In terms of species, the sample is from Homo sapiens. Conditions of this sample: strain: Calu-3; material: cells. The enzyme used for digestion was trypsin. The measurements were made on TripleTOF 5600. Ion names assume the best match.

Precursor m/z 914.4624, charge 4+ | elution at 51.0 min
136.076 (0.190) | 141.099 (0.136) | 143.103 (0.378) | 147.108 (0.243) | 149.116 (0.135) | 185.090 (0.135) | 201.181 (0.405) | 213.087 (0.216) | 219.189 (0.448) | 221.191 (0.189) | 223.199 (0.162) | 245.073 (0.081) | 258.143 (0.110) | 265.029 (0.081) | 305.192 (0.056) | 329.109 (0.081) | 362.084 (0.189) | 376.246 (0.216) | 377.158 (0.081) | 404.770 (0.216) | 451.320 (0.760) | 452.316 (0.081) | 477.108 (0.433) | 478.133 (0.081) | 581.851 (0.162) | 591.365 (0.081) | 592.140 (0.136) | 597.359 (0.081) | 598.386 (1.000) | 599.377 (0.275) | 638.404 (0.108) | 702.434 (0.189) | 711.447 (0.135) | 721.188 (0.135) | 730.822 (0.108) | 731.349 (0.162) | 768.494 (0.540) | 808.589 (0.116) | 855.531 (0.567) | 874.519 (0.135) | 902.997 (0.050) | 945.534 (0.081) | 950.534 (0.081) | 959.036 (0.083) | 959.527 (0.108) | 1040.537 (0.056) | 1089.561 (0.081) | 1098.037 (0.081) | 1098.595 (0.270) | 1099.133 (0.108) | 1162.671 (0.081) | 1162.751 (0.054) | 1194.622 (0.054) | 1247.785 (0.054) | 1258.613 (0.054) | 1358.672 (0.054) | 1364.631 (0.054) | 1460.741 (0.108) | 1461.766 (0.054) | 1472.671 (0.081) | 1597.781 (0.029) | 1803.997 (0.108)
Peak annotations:
immonium Y 136.076
internal PDC(+45.99) 362.084
b1 376.246
y1 451.320
b6++ 581.851
y2 598.386
b7++ 638.404
b8++ 702.434
y4 768.494
y5 855.531
b13-NH3++ 950.534
b13++ 959.036
b15-NH3++ 1089.561
b22++ 1472.671
b12 1803.997
Suggested sequence: (+304.21)-AK(+304.21)PEGALQNNDGLYDPDC(+45.99)DESGLFK(+304.21)
Probability: 90%
Molecular formula: C137[13C]21H248N39[15N]3O52S2 | Calculated monoisotopic mass: 3653.8110 Da | Cleavages seen: 11 of 24 | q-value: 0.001 | Species: Homo sapiens | Observed mass: 3653.820 Da | Order taken from the database: K2-A6, N9-G12, Y14-E20